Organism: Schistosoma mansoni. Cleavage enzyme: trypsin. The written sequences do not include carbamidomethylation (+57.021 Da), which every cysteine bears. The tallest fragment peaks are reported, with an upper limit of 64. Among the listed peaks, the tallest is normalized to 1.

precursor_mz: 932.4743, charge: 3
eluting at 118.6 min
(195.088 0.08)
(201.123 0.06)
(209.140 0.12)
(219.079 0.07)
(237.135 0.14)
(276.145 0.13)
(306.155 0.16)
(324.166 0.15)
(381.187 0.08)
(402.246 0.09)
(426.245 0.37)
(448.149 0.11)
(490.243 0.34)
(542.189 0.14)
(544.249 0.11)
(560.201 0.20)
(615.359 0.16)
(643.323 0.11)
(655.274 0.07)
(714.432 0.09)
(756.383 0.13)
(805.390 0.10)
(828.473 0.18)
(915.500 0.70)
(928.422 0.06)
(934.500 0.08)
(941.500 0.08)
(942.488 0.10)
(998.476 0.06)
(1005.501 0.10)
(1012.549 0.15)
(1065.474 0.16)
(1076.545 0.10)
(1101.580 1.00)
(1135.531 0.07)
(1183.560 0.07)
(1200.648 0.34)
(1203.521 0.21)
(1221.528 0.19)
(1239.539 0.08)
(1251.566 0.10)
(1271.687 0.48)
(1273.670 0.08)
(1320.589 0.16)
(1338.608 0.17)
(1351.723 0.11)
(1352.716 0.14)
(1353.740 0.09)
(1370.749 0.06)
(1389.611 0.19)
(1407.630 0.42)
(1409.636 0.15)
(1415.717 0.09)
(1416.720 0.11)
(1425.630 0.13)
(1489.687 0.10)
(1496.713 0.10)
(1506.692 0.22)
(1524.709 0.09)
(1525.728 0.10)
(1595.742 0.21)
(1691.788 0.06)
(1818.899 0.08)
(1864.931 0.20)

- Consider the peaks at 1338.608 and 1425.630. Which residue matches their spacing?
  The gap amounts to 87.022; the matching residue is serine (S) at residue mass 87.032.

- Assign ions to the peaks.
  {"195.088": "int HG", "209.140": "int VH-CO", "237.135": "int VH", "306.155": "b3-H2O+", "324.166": "b3+", "381.187": "b4+", "402.246": "y4+", "544.249": "b5+", "615.359": "y6+", "643.323": "b6+", "714.432": "y7+", "828.473": "y8+", "915.500": "y9+", "1101.580": "y10+", "1200.648": "y11+", "1251.566": "b12+", "1271.687": "y12+", "1320.589": "b13-H2O+", "1338.608": "b13+", "1353.740": "y13-NH3+", "1370.749": "y13+", "1407.630": "b14-H2O+", "1425.630": "b14+", "1496.713": "a15+", "1506.692": "b15-H2O+", "1524.709": "b15+", "1595.742": "b16+"}

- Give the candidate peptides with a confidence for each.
  SVHGYVIGEHGDSSVAVWSNVNVAGVR
Assignment confidence: 90%

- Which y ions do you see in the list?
  y4, y6, y7, y8, y9, y10, y11, y12 and y13.

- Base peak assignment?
  Ion y10+ is the peak at m/z 1101.580: the last 10 residues (WSNVNVAGVR), charge 1+.

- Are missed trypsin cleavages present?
  Count: 0.